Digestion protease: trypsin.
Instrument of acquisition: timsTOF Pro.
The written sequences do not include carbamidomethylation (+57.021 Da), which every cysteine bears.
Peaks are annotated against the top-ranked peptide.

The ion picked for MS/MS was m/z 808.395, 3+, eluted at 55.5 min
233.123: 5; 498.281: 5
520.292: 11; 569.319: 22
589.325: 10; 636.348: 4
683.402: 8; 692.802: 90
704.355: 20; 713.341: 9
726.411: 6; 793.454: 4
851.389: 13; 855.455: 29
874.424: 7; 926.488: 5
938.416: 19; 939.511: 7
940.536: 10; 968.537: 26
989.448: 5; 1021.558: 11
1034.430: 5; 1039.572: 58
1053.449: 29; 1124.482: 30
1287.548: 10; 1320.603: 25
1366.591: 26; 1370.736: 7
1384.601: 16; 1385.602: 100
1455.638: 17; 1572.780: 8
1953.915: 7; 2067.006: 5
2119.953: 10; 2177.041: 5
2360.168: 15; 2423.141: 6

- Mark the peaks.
  589.325	y5+
704.355	y6+
851.389	y7+
938.416	y8+
1053.449	y9+
1124.482	y10+
1287.548	y11+
1384.601	y12+
692.802	y12++
1455.638	y13+
1953.915	y17+
2067.006	y18+
726.411	b6+
855.455	b7+
968.537	b8+
1039.572	b9+
520.292	b9++
1370.736	b12+
1572.780	b14+
874.424	y8-CH4SO+
989.448	y9-CH4SO+
1320.603	y12-CH4SO+
1366.591	y12-H2O+
2177.041	y19-H2O+
1021.558	b9-H2O+
940.536	a8+

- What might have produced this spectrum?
  VEQLKQELAPYADSM[+15.9949]DTEALR
Estimated confidence: very strong

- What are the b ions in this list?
  b6, b7, b8, b9, b12 and b14.